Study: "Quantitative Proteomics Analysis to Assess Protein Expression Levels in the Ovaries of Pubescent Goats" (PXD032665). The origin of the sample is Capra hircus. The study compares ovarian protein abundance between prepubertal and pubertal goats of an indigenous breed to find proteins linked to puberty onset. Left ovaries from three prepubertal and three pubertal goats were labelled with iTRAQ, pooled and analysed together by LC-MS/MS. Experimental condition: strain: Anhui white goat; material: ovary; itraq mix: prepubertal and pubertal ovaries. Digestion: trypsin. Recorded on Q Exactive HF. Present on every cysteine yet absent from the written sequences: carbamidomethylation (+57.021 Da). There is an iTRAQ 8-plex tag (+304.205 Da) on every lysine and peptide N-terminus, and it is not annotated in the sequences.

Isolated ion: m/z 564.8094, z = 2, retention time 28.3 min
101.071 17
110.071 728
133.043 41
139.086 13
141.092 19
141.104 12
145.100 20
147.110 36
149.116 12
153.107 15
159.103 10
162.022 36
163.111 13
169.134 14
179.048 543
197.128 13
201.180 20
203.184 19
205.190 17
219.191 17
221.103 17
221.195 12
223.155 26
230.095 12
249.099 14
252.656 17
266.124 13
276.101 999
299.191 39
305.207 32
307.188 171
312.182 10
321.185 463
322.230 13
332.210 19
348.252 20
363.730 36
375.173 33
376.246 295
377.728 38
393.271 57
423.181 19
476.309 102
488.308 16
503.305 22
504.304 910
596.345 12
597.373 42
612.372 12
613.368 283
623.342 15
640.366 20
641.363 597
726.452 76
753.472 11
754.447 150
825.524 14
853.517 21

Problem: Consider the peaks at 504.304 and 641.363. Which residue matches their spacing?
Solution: Observed difference: 137.059. Matching residue: histidine (H). Residue mass: 137.059.

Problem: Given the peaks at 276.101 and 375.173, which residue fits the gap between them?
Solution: Between the peaks lies a gap of 99.072, matching valine (V), for which the residue mass is 99.068.

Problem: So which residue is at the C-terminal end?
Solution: Residue: cysteine (C).

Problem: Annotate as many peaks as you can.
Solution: 101.071 [Q immonium], 110.071 [H immonium], 133.043 [C(cam) immonium], 169.134 [internal-VP-CO], 179.048 [y1+], 197.128 [internal-VP], 266.124 [internal-QH], 276.101 [y2+], 348.252 [a1+], 375.173 [y3+], 376.246 [b1+], 377.728 [b4++], 476.309 [a2+], 504.304 [b2+], 613.368 [a3+], 641.363 [b3+], 726.452 [a4+], 754.447 [b4+], 825.524 [a5+], 853.517 [b5+]

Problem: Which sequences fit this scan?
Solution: AQHIVPC (good, 95%)

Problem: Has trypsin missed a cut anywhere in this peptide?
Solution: None were missed.

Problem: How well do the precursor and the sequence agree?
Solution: m/z calculated: 564.8105. Resulting error: -1.9 ppm.

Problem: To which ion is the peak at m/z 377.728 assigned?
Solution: Peak m/z 377.728 -> b4++: the first 4 residues (AQHI), charge 2+.